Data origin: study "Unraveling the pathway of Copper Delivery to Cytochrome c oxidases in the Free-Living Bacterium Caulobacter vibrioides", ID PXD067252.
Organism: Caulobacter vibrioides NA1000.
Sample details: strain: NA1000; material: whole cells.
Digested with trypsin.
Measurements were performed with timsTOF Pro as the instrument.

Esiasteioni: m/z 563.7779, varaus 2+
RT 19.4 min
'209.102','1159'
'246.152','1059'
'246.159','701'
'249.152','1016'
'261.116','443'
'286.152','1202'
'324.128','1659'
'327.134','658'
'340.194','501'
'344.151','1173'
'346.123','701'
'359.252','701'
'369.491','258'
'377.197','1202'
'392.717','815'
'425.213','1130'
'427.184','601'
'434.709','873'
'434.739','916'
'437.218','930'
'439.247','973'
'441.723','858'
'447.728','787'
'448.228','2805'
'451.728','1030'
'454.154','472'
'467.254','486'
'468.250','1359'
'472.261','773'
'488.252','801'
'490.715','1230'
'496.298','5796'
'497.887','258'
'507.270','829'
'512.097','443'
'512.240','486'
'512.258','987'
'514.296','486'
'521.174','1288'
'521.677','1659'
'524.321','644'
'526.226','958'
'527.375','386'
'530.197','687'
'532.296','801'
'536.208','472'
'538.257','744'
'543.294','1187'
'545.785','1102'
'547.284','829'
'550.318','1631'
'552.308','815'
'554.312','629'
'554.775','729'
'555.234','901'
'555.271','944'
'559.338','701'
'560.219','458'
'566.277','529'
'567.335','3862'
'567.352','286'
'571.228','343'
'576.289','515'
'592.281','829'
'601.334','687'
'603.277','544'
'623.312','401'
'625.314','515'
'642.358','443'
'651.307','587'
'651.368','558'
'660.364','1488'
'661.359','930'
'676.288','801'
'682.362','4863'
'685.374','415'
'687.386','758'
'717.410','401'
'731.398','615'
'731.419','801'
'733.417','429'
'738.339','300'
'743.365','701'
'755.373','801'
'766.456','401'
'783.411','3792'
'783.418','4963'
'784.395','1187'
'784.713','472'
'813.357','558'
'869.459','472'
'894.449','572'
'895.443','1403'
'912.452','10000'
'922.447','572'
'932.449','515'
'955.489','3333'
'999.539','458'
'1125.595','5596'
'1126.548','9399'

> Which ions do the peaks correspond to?
y2 +AR: 246.159
y4 +HL: 496.298
y5 +A: 567.335
y6 +D: 682.362
y7 +T: 783.411
y8 +Q[+0.9840]: 912.452
b5: 560.219
y8-H2O: 894.449
y8-H2O^2: 447.728
b4-H2O: 427.184
p-H2O^2: 554.775
p: 1126.548
internal DAH: 324.128
internal Q[+0.9840]TD: 346.123

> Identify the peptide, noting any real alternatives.
DVQ[+0.9840]TDAHLAR
Conf.: confident

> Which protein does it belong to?
Succinate dehydrogenase flavoprotein subunit (CCNA_03642, A0A0H3CCQ9), residues 435 to 444.

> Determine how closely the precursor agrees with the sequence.
The theoretical value, m/z 563.7780, yields a relative error of -0.2 ppm.